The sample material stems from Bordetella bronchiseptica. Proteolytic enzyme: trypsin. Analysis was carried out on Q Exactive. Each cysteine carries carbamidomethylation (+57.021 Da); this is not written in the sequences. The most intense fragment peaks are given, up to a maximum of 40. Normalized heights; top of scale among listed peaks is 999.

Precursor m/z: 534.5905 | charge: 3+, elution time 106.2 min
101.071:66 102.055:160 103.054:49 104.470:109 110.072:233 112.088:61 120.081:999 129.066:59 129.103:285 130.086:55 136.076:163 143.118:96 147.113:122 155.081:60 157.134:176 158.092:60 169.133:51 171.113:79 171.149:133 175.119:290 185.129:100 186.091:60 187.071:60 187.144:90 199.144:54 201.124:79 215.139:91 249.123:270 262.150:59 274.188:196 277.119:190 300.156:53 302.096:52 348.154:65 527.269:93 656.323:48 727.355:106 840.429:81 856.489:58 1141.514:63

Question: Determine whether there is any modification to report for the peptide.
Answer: Negative.

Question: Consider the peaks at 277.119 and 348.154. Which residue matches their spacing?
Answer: The observed gap, 71.035, agrees with the residue mass of alanine (A), 71.037.

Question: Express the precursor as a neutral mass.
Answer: The value is 1600.750 Da, the product of (m/z − 1.00728) and 3.

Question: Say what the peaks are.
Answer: 175.119 (y1 +R), 262.150 (y2 +S), 527.269 (y4 +HQ), 656.323 (y5 +E), 727.355 (y6 +A), 840.429 (y7 +L), 1141.514 (y10 +DGE), 277.119 (b2 +FE), 348.154 (b3 +A), 158.092 (y1-NH3), 249.123 (a2), 157.134 (int AL-CO), 185.129 (int AL), 187.071 (int GE), 300.156 (int ALD), 302.096 (int DGE), 101.071 (imm Q), 102.055 (imm E), 110.072 (imm H), 112.088 (imm R-NH3), 120.081 (imm F)

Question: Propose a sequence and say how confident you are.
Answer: FEALDGELAEHQSR
ID confidence: almost certain, 99%

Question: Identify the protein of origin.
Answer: Chromosome partition protein Smc (smc, A0ABR4RM07), residues 815 to 828.

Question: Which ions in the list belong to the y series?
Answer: y1, y2, y4, y5, y6, y7 and y10.